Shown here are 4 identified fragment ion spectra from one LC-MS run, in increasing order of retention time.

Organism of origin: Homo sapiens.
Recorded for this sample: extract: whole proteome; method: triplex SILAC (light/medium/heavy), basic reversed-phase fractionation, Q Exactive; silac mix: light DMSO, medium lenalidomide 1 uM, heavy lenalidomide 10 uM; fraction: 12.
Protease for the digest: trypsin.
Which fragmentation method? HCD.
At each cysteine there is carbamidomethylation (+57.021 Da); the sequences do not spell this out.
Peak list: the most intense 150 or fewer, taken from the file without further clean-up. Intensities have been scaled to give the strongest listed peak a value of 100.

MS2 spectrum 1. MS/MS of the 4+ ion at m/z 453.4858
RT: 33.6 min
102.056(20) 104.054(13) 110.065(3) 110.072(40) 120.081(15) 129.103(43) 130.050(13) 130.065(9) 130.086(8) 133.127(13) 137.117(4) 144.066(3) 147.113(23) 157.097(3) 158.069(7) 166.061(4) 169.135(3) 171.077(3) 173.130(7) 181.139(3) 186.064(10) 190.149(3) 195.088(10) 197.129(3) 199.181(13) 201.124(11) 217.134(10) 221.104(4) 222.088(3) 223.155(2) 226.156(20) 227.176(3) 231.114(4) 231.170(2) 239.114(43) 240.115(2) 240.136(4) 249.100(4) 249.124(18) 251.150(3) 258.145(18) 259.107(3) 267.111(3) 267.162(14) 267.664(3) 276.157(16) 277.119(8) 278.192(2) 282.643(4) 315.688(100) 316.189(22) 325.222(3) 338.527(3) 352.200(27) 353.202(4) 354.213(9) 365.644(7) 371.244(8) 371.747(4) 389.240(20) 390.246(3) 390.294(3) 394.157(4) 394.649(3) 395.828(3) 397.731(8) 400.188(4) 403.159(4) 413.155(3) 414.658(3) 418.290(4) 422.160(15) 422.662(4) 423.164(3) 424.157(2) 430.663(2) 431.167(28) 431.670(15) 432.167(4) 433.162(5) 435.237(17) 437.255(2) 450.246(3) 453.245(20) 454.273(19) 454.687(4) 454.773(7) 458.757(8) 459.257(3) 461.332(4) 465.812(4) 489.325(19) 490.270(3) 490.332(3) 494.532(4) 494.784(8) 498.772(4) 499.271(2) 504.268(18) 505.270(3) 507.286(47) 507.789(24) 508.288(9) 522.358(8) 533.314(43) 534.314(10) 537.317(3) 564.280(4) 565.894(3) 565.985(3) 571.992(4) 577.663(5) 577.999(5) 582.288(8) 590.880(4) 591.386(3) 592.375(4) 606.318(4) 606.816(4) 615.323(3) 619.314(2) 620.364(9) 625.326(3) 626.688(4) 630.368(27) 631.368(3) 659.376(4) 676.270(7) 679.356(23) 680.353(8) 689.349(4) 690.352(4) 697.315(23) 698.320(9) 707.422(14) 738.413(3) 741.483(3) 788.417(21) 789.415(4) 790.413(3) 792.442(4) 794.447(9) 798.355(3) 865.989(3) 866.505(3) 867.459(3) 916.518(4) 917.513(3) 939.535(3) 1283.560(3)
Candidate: THLTEDTPKVNADIEK - 0.99
Calculated mass: 1809.9109 Da | Precursor error: +1.8 ppm | Matched intensity: 37% | Measured neutral mass: 1809.914 Da
Matched peaks: y9(2+) = 507.286, y1-H2O = 129.103, b2 = 239.114, imm(H) = 110.072, b3 = 352.200, y9(2+) 13C = 507.789, y1 = 147.113, b6 = 697.315, y7 = 788.417, imm(E) = 102.056, y3 = 389.240, y4 = 504.268, y2-H2O = 258.145, b4-H2O = 435.237, y2 = 276.157, b6 13C = 698.320, y9(2+) 13C2 = 508.288, b5 = 582.288, y8(2+) = 458.757, y1-NH3 = 130.086, y11-H2O(2+) = 606.318, y11-H2O(2+) 13C = 606.816, y6 = 689.349, y7 13C = 789.415, y9-NH3(2+) = 498.772, b5-H2O = 564.280, b5-H2O(2+) = 282.643, y8 = 916.518, b2-H2O = 221.104, b3 13C = 353.202, b7 = 798.355, y3 13C = 390.246, y8(2+) 13C = 459.257, y8 13C = 917.513, y9(3+) = 338.527, y11(2+) = 615.323, internal-PKV = 325.222, y8-NH3(2+) = 450.246, y7 13C2 = 790.413, y4 13C = 505.270, b2 13C = 240.115, y9-NH3(2+) 13C = 499.271

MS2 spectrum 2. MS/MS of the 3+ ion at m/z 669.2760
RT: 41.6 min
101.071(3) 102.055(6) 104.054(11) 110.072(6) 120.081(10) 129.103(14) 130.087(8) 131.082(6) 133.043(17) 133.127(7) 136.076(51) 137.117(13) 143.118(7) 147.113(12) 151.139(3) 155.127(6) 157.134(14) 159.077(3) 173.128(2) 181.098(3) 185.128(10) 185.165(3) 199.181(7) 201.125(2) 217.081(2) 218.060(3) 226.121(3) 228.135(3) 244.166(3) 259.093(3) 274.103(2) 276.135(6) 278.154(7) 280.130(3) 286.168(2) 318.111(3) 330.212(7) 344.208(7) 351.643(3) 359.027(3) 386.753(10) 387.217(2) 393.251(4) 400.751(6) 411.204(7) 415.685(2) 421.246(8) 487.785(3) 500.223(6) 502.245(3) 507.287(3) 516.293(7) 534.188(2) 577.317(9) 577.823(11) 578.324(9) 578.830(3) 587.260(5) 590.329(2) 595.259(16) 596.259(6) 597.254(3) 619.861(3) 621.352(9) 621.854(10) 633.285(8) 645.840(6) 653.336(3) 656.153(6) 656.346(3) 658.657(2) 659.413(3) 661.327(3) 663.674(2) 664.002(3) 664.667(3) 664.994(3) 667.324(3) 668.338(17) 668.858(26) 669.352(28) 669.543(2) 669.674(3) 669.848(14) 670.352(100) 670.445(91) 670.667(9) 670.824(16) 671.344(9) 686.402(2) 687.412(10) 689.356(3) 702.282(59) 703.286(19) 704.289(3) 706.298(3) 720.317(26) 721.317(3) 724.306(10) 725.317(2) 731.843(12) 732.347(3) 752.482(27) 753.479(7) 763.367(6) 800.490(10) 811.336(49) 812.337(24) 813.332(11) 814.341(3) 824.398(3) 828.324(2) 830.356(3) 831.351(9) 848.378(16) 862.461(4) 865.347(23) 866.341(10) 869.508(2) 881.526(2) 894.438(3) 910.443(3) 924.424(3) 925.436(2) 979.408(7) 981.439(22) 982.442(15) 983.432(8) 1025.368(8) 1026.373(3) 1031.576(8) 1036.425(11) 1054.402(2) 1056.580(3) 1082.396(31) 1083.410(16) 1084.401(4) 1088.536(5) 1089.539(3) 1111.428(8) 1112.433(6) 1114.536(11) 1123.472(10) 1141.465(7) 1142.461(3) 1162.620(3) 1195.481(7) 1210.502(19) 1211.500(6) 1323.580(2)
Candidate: RNDNSDYCGISEGMEMK - 0.99
Calculated mass: 2004.7976 Da | Precursor error: +4.3 ppm | Matched intensity: 33% | Measured neutral mass: 2004.806 Da
Matched peaks: b6 = 702.282, imm(Y) = 136.076, y7 = 811.336, b9 = 1082.396, y7 13C = 812.337, b7 = 865.347, y9 = 981.439, b6 13C = 703.286, imm(C(cam)) = 133.043, y5 = 595.259, y9 13C = 982.442, y1-H2O = 129.103, y1 = 147.113, imm(M) = 104.054, y10-H2O = 1123.472, y6 = 724.306, b8 = 1025.368, y1-NH3 = 130.087, y2 = 278.154, b10 = 1195.481, y10 = 1141.465, b4 = 500.223, imm(E) = 102.055, y5 13C = 596.259, b5 = 587.260, y8 = 924.424, b6 13C2 = 704.289, internal-EGM = 318.111, y6-H2O = 706.298, b8 13C = 1026.373, y10 13C = 1142.461, b6(2+) = 351.643, internal-SEG = 274.103, y8 13C = 925.436, a9 = 1054.402

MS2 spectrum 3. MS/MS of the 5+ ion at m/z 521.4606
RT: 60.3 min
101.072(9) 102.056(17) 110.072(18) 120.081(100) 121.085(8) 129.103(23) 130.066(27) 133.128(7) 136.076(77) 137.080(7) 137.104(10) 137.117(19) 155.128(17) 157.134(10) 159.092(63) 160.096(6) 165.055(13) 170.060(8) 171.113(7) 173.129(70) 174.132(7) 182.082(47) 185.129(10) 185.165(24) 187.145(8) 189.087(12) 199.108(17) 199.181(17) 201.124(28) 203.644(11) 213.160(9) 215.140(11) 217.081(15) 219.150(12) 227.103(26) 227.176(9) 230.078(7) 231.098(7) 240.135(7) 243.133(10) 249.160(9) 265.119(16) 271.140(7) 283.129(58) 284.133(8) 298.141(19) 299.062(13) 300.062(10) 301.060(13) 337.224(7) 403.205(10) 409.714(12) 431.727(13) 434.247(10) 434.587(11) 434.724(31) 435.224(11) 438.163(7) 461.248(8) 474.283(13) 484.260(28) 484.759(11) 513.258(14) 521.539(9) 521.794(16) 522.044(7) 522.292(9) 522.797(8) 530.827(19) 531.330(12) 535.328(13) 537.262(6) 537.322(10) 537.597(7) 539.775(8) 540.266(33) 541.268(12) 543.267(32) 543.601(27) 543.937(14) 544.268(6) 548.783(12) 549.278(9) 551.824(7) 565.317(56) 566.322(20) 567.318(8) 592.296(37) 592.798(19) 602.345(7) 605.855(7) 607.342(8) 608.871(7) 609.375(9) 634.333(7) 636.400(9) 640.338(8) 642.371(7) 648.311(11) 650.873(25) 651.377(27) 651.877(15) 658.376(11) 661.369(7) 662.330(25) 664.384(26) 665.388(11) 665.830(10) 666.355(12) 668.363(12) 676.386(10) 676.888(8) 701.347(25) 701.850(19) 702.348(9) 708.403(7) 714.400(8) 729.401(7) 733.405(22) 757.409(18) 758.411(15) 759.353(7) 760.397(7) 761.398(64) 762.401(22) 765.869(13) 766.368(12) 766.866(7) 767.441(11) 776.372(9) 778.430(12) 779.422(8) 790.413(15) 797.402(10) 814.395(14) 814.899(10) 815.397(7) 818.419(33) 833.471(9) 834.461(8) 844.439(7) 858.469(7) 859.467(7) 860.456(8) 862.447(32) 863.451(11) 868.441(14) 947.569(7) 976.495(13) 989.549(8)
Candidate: SLQKEGFWPEAFSEVAEKHNNR - 0.99
Calculated mass: 2602.2564 Da | Precursor error: +3.9 ppm | Matched intensity: 35% | Measured neutral mass: 2602.267 Da
Matched peaks: imm(F) = 120.081, a2 = 173.129, imm(W) = 159.092, y10(2+) = 592.296, y4 = 540.266, y14(3+) = 543.267, y7(2+) = 434.724, y8(2+) = 484.260, b2 = 201.124, y14(3+) 13C = 543.601, y12(2+) = 701.347, y10(2+) 13C = 592.798, internal-PEA = 298.141, y12(2+) 13C = 701.850, imm(H) = 110.072, imm(E) = 102.056, b7 = 790.413, y14(3+) 13C2 = 543.937, y14(2+) = 814.395, y7 = 868.441, b8 = 976.495, y13(2+) = 765.869, y5 = 668.363, y9(2+) = 548.783, y13(2+) 13C = 766.368, y4 13C = 541.268, y8(2+) 13C = 484.759, y7(2+) 13C = 435.224, y6 = 797.402, y11(2+) = 665.830, y14(2+) 13C = 814.899, y3 = 403.205, imm(Q) = 101.072, y12(2+) 13C2 = 702.348, imm(F) 13C = 121.085, y9-H2O(2+) = 539.775, y14(2+) 13C2 = 815.397, y13(2+) 13C2 = 766.866, a2 13C = 174.132, imm(W) 13C = 160.096, y14(3+) 13C3 = 544.268

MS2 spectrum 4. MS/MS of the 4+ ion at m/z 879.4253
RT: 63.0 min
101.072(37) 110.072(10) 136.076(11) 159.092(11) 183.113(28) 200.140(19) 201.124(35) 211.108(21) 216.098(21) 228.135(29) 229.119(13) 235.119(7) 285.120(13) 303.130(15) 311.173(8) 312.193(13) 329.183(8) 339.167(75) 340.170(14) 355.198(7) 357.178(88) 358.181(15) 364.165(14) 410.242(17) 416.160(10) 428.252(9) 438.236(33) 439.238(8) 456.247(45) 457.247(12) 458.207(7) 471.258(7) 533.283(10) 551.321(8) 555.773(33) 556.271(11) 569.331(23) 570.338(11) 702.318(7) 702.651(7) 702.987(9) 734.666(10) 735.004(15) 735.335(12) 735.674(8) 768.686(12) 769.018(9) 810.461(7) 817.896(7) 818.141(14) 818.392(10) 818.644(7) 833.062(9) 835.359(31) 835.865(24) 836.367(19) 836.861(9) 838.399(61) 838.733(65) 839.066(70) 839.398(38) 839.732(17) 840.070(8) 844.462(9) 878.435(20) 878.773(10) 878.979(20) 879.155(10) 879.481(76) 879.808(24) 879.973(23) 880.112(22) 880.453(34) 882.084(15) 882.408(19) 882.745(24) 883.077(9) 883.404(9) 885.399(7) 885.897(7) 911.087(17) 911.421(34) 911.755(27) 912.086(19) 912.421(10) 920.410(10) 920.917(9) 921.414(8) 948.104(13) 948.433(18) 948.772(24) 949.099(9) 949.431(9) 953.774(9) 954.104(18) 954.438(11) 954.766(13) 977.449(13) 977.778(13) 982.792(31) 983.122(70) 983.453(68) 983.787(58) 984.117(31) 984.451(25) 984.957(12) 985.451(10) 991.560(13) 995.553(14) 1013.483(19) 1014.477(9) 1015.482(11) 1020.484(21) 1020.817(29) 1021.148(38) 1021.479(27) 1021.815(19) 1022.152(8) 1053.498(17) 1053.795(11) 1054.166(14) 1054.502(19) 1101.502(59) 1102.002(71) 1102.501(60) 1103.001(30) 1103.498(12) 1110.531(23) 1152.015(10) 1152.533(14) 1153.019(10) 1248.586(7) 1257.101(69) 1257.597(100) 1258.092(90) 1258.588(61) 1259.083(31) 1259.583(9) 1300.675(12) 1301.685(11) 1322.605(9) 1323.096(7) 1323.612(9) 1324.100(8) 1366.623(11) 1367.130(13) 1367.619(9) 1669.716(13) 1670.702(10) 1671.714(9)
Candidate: EVQVLSQSMPLTPHQAVPSGERPYMCVECGK - 0.99
Calculated mass: 3513.6513 Da | Precursor error: +5.9 ppm | Matched intensity: 65% | Measured neutral mass: 3513.672 Da
Matched peaks: y22(2+) 13C = 1257.597, y22(2+) 13C2 = 1258.092, b3 = 357.178, b3-H2O = 339.167, y19(2+) 13C = 1102.002, y26(3+) 13C = 983.122, y22(3+) 13C2 = 839.066, y22(2+) = 1257.101, y26(3+) 13C2 = 983.453, y22(3+) 13C = 838.733, y22(3+) = 838.399, y22(2+) 13C3 = 1258.588, y19(2+) 13C2 = 1102.501, y19(2+) = 1101.502, y26(3+) 13C3 = 983.787, b4 = 456.247, y27(3+) 13C2 = 1021.148, y22(3+) 13C3 = 839.398, imm(Q) = 101.072, a2 = 201.124, y16-H2O(2+) = 911.421, b4-H2O = 438.236, y26(3+) = 982.792, y14(2+) = 835.359, y19(2+) 13C3 = 1103.001, internal-VQ = 228.135, y27(3+) 13C = 1020.817, y27(3+) 13C3 = 1021.479, y14(2+) 13C = 835.865, b5 = 569.331, b2-H2O = 211.108, y27(3+) = 1020.484, internal-SQ = 216.098, y14(2+) 13C2 = 836.367, internal-VQ-CO = 200.140, y25(3+) 13C = 954.104, y24(3+) = 911.087, y28(3+) = 1053.498, y19(3+) 13C = 735.004, b3 13C = 358.181, y23(3+) = 882.084, internal-SQS = 303.130, y3 = 364.165, b3-H2O 13C = 340.170, y14 = 1669.716, y25(3+) 13C3 = 954.766, b2 = 229.119, internal-SQS-H2O = 285.120, internal-PLT = 312.193, y19(3+) 13C2 = 735.335, b4 13C = 457.247, b5 13C = 570.338, y25(3+) 13C2 = 954.438, imm(Y) = 136.076, internal-PHQAV = 533.283, imm(H) = 110.072, y16(2+) = 920.410, y20(2+) = 1152.015, y19(3+) = 734.666, y16(2+) 13C = 920.917, y25(3+) = 953.774, a4 = 428.252, y23(2+) = 1322.605, y18(3+) 13C2 = 702.987, y16(2+) 13C2 = 921.414, b5-H2O = 551.321, b4-H2O 13C = 439.238, a3 = 329.183, y19(3+) 13C3 = 735.674, y18(3+) = 702.318, internal-PH = 235.119, internal-AVPS = 355.198, y18(3+) 13C = 702.651, y23(2+) 13C = 1323.096